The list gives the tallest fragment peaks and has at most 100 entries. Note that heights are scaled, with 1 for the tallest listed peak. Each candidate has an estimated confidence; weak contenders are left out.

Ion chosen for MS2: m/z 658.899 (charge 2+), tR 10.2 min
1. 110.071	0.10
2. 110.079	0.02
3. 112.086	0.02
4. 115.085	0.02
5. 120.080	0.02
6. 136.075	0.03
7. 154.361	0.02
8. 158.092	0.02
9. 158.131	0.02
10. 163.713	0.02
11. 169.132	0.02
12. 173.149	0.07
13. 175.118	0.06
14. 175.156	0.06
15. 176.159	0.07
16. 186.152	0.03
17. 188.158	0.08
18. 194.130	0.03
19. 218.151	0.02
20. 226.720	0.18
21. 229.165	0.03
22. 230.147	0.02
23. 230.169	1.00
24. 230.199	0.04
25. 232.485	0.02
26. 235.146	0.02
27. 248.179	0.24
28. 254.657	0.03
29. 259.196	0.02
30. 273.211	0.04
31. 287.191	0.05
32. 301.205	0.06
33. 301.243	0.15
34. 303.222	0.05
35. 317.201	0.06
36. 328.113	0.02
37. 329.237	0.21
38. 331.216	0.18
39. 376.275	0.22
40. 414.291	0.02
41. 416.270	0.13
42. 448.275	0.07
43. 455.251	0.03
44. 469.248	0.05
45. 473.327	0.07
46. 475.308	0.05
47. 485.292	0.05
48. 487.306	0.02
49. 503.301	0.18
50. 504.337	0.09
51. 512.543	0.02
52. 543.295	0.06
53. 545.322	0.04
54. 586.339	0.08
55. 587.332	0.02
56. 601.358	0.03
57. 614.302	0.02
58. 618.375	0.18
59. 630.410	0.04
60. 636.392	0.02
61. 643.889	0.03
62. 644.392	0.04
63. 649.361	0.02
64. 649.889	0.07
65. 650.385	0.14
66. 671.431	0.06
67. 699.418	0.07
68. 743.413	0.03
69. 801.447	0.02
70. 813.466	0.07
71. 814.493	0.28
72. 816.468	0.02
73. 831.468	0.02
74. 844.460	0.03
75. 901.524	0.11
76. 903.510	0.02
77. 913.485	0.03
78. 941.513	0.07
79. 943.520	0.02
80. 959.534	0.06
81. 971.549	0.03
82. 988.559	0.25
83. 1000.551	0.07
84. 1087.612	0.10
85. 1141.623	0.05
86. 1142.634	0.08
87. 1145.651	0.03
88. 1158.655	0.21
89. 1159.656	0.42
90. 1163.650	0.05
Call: (tmt)-VSSPVNQK(tmt)
Confidence in the match: 99%
Modifications: a TMT 6/10/11-plex tag on the N-terminus and a TMT 6/10/11-plex tag on K8
Formula: C52[13C]8H103N13[15N]2O17
Intensity explained: 48%
Observed mass: 1315.783 Da
Residues whose order the peaks leave open: P4-V5
Interpreted peaks:
- intact tag, 230.17
- a1, 301.24
- b1, 329.24
- y1, 376.28
- b2, 416.27
- a3, 475.31
- b3-H2O, 485.29
- y2-NH3, 487.31
- b3, 503.30
- y2, 504.34
- y3-NH3, 601.36
- y3, 618.38
- precursor-H2O++, 649.89
- precursor-NH3++, 650.39
- a5, 671.43
- b5, 699.42
- b6, 813.47
- y5, 814.49
- y6, 901.52
- b7, 941.51
- y7, 988.56

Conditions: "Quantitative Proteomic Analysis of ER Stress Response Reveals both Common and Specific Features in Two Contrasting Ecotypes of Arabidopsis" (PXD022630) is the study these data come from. The biological source of the sample is Arabidopsis thaliana. Sample conditions: material: whole seedlings. Digestion enzyme: trypsin. Tandem mass spectra were obtained on Q Exactive by means of HCD fragmentation.